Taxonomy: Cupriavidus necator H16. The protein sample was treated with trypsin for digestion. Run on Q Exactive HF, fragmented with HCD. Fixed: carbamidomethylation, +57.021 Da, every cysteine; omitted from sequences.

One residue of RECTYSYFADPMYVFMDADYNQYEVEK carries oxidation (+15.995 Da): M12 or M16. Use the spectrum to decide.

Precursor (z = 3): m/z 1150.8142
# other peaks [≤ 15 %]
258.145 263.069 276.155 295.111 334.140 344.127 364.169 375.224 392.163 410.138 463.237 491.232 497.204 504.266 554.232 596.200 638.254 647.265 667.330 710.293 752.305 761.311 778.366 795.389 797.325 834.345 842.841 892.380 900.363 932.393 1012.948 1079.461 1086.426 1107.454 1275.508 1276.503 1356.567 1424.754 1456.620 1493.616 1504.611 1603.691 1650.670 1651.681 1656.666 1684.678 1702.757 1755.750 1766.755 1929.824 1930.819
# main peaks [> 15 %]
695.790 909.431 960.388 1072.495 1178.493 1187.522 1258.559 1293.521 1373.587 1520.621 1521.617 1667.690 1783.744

The location is M16: RECTYSYFADPMYVFM(+15.99)DADYNQYEVEK. ion(s): y_12 at 1520.621, b_12 at 1521.617 and y_13 at 1667.690 | fits: M16 | does not fit: M12.

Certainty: 0.99
Peak identities:
276.155 y_2
375.224 y_3
504.266 y_4
667.330 y_5
795.389 y_6
909.431 y_7
1072.495 y_8
1187.522 y_9
1258.559 y_10
1373.587 y_11
1520.621 y_12
1667.690 y_13
834.345 y_13++
1766.755 y_14
1929.824 y_15
1079.461 y_17++
710.293 b_5
797.325 b_6
960.388 b_7
1107.454 b_8
554.232 b_8++
1178.493 b_9
1293.521 b_10
647.265 b_10++
695.790 b_11++
1521.617 b_12
761.311 b_12++
1684.678 b_13
842.841 b_13++
1783.744 b_14
892.380 b_14++
1930.819 b_15
258.145 y_2-H2O
778.366 y_6-NH3
1356.567 y_11-NH3
1456.620 y_12-CH4SO
1603.691 y_13-CH4SO
1650.670 y_13-NH3
1702.757 y_14-CH4SO
1275.508 b_10-H2O
1276.503 b_10-NH3
638.254 b_10-H2O++
752.305 b_12-H2O++
932.393 a_7
1493.616 a_12
1755.750 a_14
263.069 int(M(+15.99)D)
295.111 int(MY)
334.140 int(FAD)
344.127 int(DPM)
392.163 int(PMY)
410.138 int(FM(+15.99)D)
491.232 int(PMYV)
497.204 int(YFAD)
1651.681 y_13-NH3 13C